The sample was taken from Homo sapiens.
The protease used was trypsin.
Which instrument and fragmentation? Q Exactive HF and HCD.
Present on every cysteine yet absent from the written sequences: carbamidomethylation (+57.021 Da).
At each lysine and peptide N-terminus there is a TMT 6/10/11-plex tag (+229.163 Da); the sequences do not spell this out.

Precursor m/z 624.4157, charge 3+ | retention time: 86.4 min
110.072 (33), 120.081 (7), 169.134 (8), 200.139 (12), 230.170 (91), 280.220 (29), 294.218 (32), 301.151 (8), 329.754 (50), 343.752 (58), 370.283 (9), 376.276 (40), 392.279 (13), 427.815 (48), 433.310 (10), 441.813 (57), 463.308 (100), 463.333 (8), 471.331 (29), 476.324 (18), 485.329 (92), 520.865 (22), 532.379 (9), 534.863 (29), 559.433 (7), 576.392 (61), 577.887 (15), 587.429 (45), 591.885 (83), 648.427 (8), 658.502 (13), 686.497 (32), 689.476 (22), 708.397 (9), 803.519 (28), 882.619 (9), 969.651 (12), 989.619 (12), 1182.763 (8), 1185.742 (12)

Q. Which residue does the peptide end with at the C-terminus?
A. It is lysine (K).

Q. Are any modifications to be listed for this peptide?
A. Modifications to report: none.

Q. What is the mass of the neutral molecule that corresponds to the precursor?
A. The calculation (m/z − 1.00728) × 3 returns 1870.225 Da.

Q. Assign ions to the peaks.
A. 376.28 [y1 +K]; 463.31 [y2 +S]; 576.39 [y3 +L]; 689.48 [y4 +L]; 803.52 [y5 +N]; 989.62 [y7 +SV]; 1185.74 [y9 +PV]; 587.43 [b1 +K]; 294.22 [b1^2+]; 686.50 [b2 +V]; 343.75 [b2^2+]; 392.28 [b3^2+ +P]; 882.62 [b4 +V]; 441.81 [b4^2+]; 969.65 [b5 +S]; 485.33 [b5^2+]; 534.86 [b6^2+ +V]; 1182.76 [b7 +N]; 591.89 [b7^2+]; 648.43 [b8^2+ +L]; 476.32 [b5-H2O^2+]; 559.43 [a1]; 658.50 [a2]; 301.15 [internal SVN]; 230.17 [intact tag]

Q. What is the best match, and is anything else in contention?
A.
1) KVPVSVNLLSK 99%